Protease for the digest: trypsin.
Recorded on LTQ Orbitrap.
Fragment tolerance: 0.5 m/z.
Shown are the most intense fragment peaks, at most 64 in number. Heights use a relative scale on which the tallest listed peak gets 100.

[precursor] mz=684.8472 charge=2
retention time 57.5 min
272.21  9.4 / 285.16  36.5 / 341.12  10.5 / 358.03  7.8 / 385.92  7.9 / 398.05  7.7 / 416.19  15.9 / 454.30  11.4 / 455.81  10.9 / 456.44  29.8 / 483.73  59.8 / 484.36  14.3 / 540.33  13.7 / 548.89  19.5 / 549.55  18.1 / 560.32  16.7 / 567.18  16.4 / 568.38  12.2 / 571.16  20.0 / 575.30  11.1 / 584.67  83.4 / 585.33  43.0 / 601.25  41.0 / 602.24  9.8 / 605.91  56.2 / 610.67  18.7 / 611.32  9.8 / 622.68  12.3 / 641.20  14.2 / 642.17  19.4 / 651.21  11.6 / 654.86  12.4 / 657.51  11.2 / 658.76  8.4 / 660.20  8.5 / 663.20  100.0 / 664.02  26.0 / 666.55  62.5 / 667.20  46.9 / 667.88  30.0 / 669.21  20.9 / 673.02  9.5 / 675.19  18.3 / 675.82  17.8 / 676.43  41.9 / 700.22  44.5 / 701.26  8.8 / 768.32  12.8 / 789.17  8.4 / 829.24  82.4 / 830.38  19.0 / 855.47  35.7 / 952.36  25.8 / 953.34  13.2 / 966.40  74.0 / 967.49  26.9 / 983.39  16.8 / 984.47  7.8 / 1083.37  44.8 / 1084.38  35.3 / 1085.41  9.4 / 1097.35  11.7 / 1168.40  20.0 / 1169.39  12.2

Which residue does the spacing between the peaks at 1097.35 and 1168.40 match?
Gap 71.05: alanine (A), residue mass 71.04.

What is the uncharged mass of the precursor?
That works out to 1367.680 Da: (m/z − 1.00728) × 2.

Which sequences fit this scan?
1. TVAMHEVFLC[+57.0215]R[+6.0201] [firm, 99%]

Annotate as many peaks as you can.
- y2 +C[+57.0215]R[+6.0201], 341.12
- y4 +FL, 601.25
- y5 +V, 700.22
- y6 +E, 829.24
- y7 +H, 966.40
- y7(2+), 483.73
- y8 +M, 1097.35
- y9 +A, 1168.40
- y9(2+), 584.67
- b6, 669.21
- b7 +V, 768.32
- b4-NH3, 385.92
- b6-H2O, 651.21
- a6, 641.20
- precursor-H2O(2+), 675.82
- y4 13C, 602.24
- y5 13C, 701.26
- y6 13C, 830.38
- y7 13C, 967.49
- y9 13C, 1169.39

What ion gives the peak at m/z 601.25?
It is y4 at m/z 601.25: the last 4 residues (FLCR), charge 1+.

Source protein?
Sorting nexin-6 (Snx6, Q6P8X1), residues 140 to 150.

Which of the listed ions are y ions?
y2, y4, y5, y6, y7, y8 and y9.

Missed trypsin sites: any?
None were missed.